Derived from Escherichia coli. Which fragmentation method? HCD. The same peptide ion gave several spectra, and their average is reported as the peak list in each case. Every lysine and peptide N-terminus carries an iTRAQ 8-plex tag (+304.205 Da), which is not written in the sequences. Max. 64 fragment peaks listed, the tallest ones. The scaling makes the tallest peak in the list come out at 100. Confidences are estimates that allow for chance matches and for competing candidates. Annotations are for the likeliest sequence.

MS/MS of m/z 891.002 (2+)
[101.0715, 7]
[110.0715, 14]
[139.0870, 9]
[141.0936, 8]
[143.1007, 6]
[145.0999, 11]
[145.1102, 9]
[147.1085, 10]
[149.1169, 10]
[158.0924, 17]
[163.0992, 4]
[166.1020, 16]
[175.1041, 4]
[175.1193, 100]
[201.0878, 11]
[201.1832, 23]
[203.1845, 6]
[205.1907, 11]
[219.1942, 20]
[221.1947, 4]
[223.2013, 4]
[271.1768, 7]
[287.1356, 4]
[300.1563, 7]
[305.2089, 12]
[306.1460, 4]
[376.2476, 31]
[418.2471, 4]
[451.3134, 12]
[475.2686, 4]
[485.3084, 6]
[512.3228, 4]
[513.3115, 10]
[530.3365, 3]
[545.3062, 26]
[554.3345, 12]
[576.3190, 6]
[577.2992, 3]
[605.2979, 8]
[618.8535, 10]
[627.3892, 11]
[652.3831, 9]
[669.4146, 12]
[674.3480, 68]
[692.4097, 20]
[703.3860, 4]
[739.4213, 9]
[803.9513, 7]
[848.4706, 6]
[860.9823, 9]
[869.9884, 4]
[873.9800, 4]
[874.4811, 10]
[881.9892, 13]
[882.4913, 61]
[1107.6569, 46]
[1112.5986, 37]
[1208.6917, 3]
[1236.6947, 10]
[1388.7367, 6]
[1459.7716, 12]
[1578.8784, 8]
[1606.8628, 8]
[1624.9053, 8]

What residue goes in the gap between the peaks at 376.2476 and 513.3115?
A difference of 137.0639 is observed; it matches histidine (H), residue mass 137.0589.

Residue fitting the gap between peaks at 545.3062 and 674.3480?
Gap 129.0418: glutamate (E), residue mass 129.0426.

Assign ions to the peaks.
175.1193 (y1), 545.3062 (y4), 674.3480 (y5), 1112.5986 (y9), 703.3860 (y11^2), 376.2476 (b1), 513.3115 (b2), 669.4146 (b3), 1107.6569 (b7), 554.3345 (b7^2), 1236.6947 (b8), 618.8535 (b8^2), 739.4213 (b10^2), 1606.8628 (b11), 803.9513 (b11^2), 158.0924 (y1-17), 287.1356 (y2-17), 1388.7367 (y11-17), 652.3831 (b3-17), 485.3084 (a2), 1208.6917 (a8), 1578.8784 (a11), 881.9892 (p-18^2), 882.4913 (p-17^2), 101.0715 (Imm-Q), 110.0715 (Imm-H), 305.2089 (cleaved tag)

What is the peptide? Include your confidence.
1. AHRPIIDELQER | near certain, 99%